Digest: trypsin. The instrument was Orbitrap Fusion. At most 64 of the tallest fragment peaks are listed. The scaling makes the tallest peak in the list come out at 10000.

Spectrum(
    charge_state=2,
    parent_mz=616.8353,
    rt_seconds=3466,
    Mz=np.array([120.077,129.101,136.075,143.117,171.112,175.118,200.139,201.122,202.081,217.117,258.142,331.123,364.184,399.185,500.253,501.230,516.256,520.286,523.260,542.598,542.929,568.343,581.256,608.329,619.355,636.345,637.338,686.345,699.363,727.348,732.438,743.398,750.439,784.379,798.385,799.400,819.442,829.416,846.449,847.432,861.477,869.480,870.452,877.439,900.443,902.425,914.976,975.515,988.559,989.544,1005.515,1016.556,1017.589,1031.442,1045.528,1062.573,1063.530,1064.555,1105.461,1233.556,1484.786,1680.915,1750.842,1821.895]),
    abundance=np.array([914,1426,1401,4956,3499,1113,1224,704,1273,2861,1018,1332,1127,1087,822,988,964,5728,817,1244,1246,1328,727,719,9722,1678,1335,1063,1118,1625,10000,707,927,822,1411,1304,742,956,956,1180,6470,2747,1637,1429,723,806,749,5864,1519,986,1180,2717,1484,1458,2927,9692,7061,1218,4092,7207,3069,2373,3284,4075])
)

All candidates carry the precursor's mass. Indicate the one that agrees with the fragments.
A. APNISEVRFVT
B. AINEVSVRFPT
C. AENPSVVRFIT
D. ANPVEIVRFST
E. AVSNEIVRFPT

E
Looking at matched b and y ions, we get 1 for A, 6 for B, 0 for C, 0 for D and 13 for E.

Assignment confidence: very high
Peak assignments: 143.117 = a2 | 171.112 = b2 | 202.081 = internal SN | 217.117 = y2 | 258.142 = b3 | 331.123 = internal SNE | 364.184 = y3 | 501.230 = b5 | 520.286 = y4 | 523.260 = y9-17^2+ | 608.329 = precursor-17^2+ | 619.355 = y5 | 732.438 = y6 | 861.477 = y7 | 869.480 = b8 | 975.515 = y8 | 988.559 = a9 | 1016.556 = b9 | 1045.528 = y9-17 | 1062.573 = y9